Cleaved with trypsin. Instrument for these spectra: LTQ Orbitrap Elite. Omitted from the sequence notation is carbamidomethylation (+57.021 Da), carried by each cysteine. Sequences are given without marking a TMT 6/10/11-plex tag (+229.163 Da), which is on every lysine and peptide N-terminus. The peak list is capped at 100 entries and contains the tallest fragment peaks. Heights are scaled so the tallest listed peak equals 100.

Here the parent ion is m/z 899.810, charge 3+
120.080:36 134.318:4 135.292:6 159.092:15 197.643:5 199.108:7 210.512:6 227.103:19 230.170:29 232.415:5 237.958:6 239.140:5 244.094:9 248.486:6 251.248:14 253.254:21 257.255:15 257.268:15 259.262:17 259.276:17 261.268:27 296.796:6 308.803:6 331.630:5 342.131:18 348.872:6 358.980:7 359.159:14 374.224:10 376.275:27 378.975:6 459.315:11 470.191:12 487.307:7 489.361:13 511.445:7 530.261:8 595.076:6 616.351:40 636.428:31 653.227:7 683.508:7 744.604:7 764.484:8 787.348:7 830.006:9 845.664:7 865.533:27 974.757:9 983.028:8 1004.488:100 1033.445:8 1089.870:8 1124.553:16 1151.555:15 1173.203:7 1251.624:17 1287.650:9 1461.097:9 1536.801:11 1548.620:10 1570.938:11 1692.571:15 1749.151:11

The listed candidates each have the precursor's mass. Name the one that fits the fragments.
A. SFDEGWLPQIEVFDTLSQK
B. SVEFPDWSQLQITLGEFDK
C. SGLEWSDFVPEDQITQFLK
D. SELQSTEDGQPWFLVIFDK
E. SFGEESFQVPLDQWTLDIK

C, peptide SGLEWSDFVPEDQITQFLK. b and y ions matched: 1 for A, 1 for B, 10 for C, 1 for D and 2 for E.

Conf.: high
Annotation: y1 376.275, y2 489.361, y3 636.428, y4 764.484, y5 865.533, b2 374.224, b3 487.307, b4 616.351, b7 1004.488, b8 1151.555, a3 459.315, int(PED) 342.131, int(PEDQ) 470.191, imm(F) 120.080, imm(W) 159.092, cleaved tag 230.170